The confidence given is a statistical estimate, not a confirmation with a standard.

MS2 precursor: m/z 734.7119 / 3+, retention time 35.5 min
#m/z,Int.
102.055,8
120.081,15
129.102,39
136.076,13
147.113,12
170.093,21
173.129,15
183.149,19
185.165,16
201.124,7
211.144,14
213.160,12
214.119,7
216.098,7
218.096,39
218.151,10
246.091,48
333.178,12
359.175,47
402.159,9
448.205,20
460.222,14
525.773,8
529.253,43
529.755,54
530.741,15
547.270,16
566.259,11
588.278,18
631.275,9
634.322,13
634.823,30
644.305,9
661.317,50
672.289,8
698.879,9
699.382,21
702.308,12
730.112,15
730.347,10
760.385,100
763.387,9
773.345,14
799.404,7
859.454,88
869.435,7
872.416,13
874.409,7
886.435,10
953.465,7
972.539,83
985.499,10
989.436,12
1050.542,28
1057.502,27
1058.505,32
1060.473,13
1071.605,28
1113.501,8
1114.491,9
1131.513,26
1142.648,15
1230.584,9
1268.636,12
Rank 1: NMITGASQADAAVLVVNVDDAK
Certainty: near certain
Theoretical neutral mass: 2201.0998 Da | Mass error: +6.4 ppm | Matched intensity: 59% | Cleavages seen: 17 of 21 | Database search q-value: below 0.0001 | Source protein: Elongation factor 1-alpha (tuf, Q6LXI1) | Precursor neutral mass: 2201.114 Da | Residues whose order the peaks leave open: N1-M2, G5-A6, S7-A9
Peaks accounted for: 129.102 y1-H2O, 147.113 y1, 185.165 VL-CO internal, 201.124 y2-NH3, 213.160 VL internal, 214.119 VN internal, 216.098 SQ internal, 218.096 a2, 218.151 y2, 246.091 b2, 333.178 y3, 359.175 b3, 448.205 y4, 460.222 b4, 547.270 y5, 588.278 b6, 661.317 y6, 760.385 y7, 799.404 y16-NH3++, 859.454 y8, 874.409 b9, 972.539 y9, 989.436 b10, 1060.473 b11, 1071.605 y10, 1113.501 b12-H2O, 1114.491 b12-NH3, 1131.513 b12, 1142.648 y11, 1230.584 b13

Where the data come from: The study covers Nitratidesulfovibrio vulgaris str. Hildenborough and Methanococcus maripaludis S2. Sample details: treatment: monoculture; material: whole cells; medium: CCMA medium, anaerobic, 37 °C; time: stationary phase. Enzyme: trypsin. Acquisition details: instrument Orbitrap Exploris 480, fragmentation HCD.